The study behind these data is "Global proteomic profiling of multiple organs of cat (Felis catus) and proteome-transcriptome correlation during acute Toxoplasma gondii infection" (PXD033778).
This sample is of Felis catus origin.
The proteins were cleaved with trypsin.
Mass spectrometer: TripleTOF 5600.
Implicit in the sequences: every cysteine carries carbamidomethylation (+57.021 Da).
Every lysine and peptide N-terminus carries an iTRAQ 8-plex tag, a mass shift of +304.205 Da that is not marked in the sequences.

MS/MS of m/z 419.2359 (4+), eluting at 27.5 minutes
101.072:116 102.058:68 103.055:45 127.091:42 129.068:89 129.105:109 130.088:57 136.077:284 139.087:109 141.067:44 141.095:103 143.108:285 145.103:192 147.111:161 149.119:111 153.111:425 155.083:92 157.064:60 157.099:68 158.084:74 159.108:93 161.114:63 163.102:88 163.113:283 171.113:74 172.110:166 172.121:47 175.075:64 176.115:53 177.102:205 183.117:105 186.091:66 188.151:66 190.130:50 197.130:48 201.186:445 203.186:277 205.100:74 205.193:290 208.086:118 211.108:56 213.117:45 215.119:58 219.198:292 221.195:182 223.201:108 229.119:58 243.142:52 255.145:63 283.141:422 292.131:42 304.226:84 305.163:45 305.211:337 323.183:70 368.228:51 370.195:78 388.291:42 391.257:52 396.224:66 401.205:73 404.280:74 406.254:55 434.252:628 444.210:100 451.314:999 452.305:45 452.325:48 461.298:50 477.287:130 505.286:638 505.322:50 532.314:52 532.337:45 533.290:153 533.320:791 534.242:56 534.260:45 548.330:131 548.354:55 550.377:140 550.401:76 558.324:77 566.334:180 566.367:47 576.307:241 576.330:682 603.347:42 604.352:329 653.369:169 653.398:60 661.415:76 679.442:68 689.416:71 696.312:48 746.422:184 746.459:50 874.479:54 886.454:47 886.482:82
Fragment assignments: 451.314 y1, 566.334 y2, 653.369 y3, 434.252 b1, 505.286 b2, 576.330 b3, 689.416 b4, 746.422 b5, 874.479 b7, 576.307 y9-H2O++, 558.324 b3-H2O, 406.254 a1, 477.287 a2, 548.330 a3, 661.415 a4, 305.211 intact tag
Putative IDs:
1. EAALGAGFSDK (confidence 0.99)
PTMs: only the fixed ones
Molecular formula: C60[13C]14H120N18[15N]2O23
Error: -6.0 ppm
Bond coverage: 9 of 10
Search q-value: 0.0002
Source protein: Trifunctional enzyme subunit beta, mitochondrial (HADHB, A0ABI7XL76)
Location: 153-163
Protein's organism: Felis catus
Neutral mass: 1672.914 Da
Stretches of unproven order: A6-G7